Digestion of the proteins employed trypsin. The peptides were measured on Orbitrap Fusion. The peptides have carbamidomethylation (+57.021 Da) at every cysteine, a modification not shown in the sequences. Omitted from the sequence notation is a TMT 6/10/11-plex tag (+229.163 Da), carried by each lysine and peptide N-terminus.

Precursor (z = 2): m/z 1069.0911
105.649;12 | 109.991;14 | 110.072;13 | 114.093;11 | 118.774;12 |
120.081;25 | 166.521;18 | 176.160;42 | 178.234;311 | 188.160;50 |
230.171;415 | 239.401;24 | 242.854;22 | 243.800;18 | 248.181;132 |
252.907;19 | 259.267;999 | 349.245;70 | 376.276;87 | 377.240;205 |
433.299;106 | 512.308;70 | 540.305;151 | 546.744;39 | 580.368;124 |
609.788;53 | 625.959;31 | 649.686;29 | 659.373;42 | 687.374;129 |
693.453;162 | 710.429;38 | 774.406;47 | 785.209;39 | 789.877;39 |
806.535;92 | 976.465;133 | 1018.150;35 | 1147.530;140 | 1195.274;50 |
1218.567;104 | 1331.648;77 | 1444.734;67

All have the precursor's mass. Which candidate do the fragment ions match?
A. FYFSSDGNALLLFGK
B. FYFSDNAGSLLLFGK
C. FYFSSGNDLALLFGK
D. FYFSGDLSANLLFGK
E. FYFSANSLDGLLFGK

FYFSSDGNALLLFGK, candidate A. Ion matches (b and y): 14 for A, 12 for B, 12 for C, 11 for D and 11 for E.

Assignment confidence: 99%
Ions assigned: y1 at 376.276; y2 at 433.299; y3 at 580.368; y4 at 693.453; y5 at 806.535; b1 at 377.240; b2 at 540.305; b3 at 687.374; b4 at 774.406; b6 at 976.465; b8 at 1147.530; b9 at 1218.567; b10 at 1331.648; b11 at 1444.734; a1 at 349.245; a2 at 512.308; a3 at 659.373; imm. F at 120.081; tag ion at 230.171